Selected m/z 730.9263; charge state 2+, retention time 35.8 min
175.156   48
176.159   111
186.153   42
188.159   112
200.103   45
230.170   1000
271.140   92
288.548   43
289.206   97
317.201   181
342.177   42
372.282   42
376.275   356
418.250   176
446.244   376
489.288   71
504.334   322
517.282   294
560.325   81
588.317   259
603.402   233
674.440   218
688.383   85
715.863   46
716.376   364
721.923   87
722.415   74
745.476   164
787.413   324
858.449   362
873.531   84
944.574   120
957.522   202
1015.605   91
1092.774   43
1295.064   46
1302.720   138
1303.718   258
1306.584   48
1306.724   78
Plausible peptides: {"(tmt)-SEAAQAAVQK(tmt)": "99%"}
PTMs: a TMT 6/10/11-plex tag on the N-terminus and a TMT 6/10/11-plex tag on K10
Formula: C57[13C]8H111N15[15N]2O20
Intensity explained: 85%
Protein's organism: Oryctolagus cuniculus
Cleavage: one end was not made by the enzyme
Order taken from the database: none
Labelled peaks:
175.156   48 "unassigned"
176.159   111 "unassigned"
186.153   42 "unassigned"
188.159   112 "unassigned"
200.103   45 "internal AQ"
230.170   1000 "intact tag"
271.140   92 "internal AAQ"
288.548   43 "unassigned"
289.206   97 "a1"
317.201   181 "b1"
342.177   42 "internal AAQA"
372.282   42 "unassigned"
376.275   356 "y1"
418.250   176 "a2"
446.244   376 "b2"
489.288   71 "a3"
504.334   322 "y2"
517.282   294 "b3"
560.325   81 "a4"
588.317   259 "b4"
603.402   233 "y3"
674.440   218 "y4"
688.383   85 "a5"
715.863   46 "unassigned"
716.376   364 "b5"
721.923   87 "precursor-H2O 2+"
722.415   74 "precursor-NH3 2+"
745.476   164 "y5"
787.413   324 "b6"
858.449   362 "b7"
873.531   84 "y6"
944.574   120 "y7"
957.522   202 "b8"
1015.605   91 "y8"
1092.774   43 "unassigned"
1295.064   46 "unassigned"
1302.720   138 "unassigned"
1303.718   258 "unassigned"
1306.584   48 "unassigned"
1306.724   78 "unassigned"

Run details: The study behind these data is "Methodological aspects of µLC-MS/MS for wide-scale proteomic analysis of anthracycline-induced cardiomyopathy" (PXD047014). Species sampled: Oryctolagus cuniculus. Sample conditions: strain: New Zealand White; material: left ventricular myocardium; tmt channels: daunorubicin-treated and saline control, 3 animals each. Digestion of the proteins employed trypsin. The measurements used Q Exactive as the mass spectrometer and HCD for fragmentation.